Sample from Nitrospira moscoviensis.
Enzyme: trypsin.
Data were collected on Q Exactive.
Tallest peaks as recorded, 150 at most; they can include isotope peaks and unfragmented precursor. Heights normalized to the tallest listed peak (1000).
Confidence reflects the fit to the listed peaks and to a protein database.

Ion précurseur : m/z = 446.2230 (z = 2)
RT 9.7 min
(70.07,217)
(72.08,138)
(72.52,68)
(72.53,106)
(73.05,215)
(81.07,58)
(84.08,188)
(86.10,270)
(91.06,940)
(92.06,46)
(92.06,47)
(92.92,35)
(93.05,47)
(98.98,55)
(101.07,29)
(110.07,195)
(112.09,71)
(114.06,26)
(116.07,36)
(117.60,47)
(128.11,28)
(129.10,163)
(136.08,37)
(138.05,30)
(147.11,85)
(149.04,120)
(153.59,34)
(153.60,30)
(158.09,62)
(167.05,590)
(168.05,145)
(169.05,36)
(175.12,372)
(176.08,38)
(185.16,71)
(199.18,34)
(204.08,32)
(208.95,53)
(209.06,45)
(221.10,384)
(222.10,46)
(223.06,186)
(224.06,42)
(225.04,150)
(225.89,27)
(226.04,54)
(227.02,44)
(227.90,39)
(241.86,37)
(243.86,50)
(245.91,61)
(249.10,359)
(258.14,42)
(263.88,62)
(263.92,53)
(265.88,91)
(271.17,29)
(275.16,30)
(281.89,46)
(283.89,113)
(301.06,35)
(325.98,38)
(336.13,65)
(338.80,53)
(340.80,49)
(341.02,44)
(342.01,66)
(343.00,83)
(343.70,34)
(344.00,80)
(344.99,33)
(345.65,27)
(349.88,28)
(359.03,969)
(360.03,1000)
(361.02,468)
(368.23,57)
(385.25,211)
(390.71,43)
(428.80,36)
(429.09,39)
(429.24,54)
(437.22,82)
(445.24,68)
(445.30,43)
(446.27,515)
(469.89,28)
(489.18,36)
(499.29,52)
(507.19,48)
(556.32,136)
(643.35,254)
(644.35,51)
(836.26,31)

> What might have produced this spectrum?
1. [Gln->pyro-Glu]-QHSGNPIR (confident, 99%)

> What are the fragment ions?
| m/z | ion |
|---|---|
| 70.07 | immonium P |
| 86.10 | immonium L/I |
| 101.07 | immonium Q |
| 110.07 | immonium H |
| 112.09 | immonium R-NH3 |
| 158.09 | y1-NH3 |
| 175.12 | y1 |
| 221.10 | a2 |
| 222.10 | a2 M+1 |
| 249.10 | b2 |
| 271.17 | y2-NH3 |
| 336.13 | b3 |
| 368.23 | y3-NH3 |
| 385.25 | y3 |
| 390.71 | y7++ |
| 437.22 | p-H2O++ |
| 489.18 | b5-H2O |
| 499.29 | y4 |
| 507.19 | b5 |
| 556.32 | y5 |
| 643.35 | y6 |
| 644.35 | y6 M+1 |

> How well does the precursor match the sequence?
The theoretical value, m/z 446.2252, yields a relative error of -4.9 ppm.

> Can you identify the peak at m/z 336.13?
The signal at m/z 336.13 is annotated b3: the first 3 residues (QHS), charge 1+.

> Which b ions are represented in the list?
b2, b3 and b5.

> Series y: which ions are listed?
y1, y3, y4, y5, y6 and y7.